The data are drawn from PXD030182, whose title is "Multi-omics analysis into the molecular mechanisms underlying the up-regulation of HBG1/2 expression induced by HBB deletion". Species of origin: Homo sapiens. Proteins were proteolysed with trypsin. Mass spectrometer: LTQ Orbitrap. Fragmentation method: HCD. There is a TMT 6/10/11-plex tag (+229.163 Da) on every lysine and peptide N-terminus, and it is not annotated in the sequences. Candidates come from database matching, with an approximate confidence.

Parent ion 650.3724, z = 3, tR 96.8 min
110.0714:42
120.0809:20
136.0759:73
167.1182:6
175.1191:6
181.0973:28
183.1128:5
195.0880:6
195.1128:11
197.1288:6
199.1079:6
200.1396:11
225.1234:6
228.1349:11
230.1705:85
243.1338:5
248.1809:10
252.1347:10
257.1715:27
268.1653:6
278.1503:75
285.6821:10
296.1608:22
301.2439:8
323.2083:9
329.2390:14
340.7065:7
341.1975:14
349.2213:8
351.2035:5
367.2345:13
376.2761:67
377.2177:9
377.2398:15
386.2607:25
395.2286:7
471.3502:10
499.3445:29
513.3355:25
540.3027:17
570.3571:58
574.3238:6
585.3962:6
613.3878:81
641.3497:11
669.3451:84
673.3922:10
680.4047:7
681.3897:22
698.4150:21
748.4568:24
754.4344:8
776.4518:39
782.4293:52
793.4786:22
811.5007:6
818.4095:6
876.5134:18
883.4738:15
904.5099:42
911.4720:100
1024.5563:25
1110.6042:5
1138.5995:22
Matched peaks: 376.2761 -> y(1)+, 513.3355 -> y(2)+, 257.1715 -> y(2)++, 570.3571 -> y(3)+, 285.6821 -> y(3)++, 698.4150 -> y(4)+, 811.5007 -> y(5)+, 377.2398 -> b(1)+, 540.3027 -> b(2)+, 669.3451 -> b(3)+, 782.4293 -> b(4)+, 911.4720 -> b(5)+, 1024.5563 -> b(6)+, 1138.5995 -> b(7)+, 680.4047 -> y(4)-H2O+, 681.3897 -> y(4)-NH3+, 341.1975 -> y(4)-NH3++, 641.3497 -> a(3)+, 754.4344 -> a(4)+, 883.4738 -> a(5)+, 1110.6042 -> a(7)+, 195.0880 -> GH internal, 200.1396 -> LN-CO internal, 225.1234 -> EL-H2O internal, 228.1349 -> LN internal, 243.1338 -> EL internal, 110.0714 -> immonium H, 120.0809 -> immonium F, 136.0759 -> immonium Y, 230.1705 -> intact tag
Proposed peptide: FYELELNIQGHK
Conf.: 90%
Runners-up: -
Mass error: +6.7 ppm; Share of listed intensity explained: 60%; Backbone bonds with an ion: 11 of 11; From protein: Ubiquitin carboxyl-terminal hydrolase 48 (USP48, Q86UV5); Neutral mass: 1948.095 Da